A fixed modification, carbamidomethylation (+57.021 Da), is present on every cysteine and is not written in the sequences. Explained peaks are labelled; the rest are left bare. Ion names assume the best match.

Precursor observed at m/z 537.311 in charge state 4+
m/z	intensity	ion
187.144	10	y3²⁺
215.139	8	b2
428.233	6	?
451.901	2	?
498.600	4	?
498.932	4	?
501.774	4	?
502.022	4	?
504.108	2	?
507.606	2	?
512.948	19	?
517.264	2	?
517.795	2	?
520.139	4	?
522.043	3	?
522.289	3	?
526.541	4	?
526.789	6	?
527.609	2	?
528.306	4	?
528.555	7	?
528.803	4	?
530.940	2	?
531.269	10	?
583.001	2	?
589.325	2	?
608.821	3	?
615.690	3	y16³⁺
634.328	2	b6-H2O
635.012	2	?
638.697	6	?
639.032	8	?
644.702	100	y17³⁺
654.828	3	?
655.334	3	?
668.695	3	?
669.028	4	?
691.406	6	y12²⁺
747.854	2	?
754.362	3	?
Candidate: TLSVNHLTSEREVLPPLLK
Assignment confidence: low

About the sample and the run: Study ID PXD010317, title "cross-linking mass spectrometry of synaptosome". Taxon: Mus musculus. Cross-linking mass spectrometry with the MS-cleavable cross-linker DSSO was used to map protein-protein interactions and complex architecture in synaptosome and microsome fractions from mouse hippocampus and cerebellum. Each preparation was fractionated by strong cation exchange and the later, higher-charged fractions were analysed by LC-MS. Experimental condition: run type: fraction series; strain: C57BL/6; material: hippocampus; extract: synaptosome fraction; treatment: DSSO cross-linking; fraction: SCX fraction 17. The protein sample was treated with trypsin for digestion. Acquired on LTQ Orbitrap Elite with CID.